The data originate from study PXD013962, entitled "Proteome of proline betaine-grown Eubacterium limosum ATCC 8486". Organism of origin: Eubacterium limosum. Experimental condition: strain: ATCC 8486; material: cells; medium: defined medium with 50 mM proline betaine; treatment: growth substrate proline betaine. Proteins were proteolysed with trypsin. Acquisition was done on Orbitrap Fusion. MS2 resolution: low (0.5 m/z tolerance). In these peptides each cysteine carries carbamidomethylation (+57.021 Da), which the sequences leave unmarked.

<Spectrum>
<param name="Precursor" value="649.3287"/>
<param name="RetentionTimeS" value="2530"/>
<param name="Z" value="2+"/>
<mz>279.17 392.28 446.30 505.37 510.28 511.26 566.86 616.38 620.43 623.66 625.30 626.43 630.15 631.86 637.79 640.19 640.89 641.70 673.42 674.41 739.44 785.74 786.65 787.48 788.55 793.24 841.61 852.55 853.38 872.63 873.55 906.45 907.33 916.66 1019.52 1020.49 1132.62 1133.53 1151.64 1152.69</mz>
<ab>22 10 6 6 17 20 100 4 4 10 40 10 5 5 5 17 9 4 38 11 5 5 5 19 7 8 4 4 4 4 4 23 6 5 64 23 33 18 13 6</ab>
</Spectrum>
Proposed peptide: SYMENPALLLF (0.99)
Molecular formula: C61H92N12O17S; Calculated monoisotopic mass: 1296.6424 Da; Precursor mass error: +0.3 ppm; Order not shown by the fragments: S1-M3, P6-A7
Fragment ions: y2 279.17; y3 392.28; y4 505.37; y6 673.42; y7 787.48; y8 916.66; b4 511.26; b5 625.30; b7 793.24; b8 906.45; b9 1019.52; b10 1132.62; p-H2O++ 640.19; b5 isotope 626.43; y6 isotope 674.41; y7 isotope 788.55; b8 isotope 907.33; b9 isotope 1020.49; b10 isotope 1133.53